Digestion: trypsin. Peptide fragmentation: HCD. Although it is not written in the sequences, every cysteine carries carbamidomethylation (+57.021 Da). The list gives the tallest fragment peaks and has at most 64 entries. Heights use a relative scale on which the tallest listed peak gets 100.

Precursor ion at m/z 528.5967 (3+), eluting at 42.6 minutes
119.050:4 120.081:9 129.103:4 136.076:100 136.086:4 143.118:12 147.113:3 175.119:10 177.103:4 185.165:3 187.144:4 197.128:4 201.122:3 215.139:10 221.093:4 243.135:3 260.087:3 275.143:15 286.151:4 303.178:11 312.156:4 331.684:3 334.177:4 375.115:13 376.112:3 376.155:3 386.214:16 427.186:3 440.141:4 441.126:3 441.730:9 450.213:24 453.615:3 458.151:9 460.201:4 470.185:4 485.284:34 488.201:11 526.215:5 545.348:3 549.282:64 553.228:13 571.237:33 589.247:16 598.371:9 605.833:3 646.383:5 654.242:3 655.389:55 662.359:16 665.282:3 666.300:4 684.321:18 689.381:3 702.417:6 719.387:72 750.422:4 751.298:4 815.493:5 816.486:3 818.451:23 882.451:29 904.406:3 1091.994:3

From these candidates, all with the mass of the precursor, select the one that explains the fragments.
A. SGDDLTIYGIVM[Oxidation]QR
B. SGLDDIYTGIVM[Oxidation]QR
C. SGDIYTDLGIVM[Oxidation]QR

A

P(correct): 0.99
Annotated peaks: 136.076 -> Imm-Y; 175.119 -> y1; 187.144 -> LT-28 internal; 197.128 -> LT-18 internal; 215.139 -> LT internal; 221.093 -> YG internal; 260.087 -> b3; 275.143 -> y4(2+); 286.151 -> y2-17; 303.178 -> y2; 331.684 -> y5(2+); 334.177 -> IYG internal; 375.115 -> b4; 386.214 -> y3-64; 441.730 -> y7(2+); 450.213 -> y3; 460.201 -> a5; 470.185 -> b5-18; 485.284 -> y4-64; 488.201 -> b5; 549.282 -> y4; 571.237 -> b6-18; 589.247 -> b6; 598.371 -> y5-64; 655.389 -> y6-64; 662.359 -> y5; 684.321 -> b7-18; 719.387 -> y6; 818.451 -> y7-64; 882.451 -> y7; 904.406 -> b9-18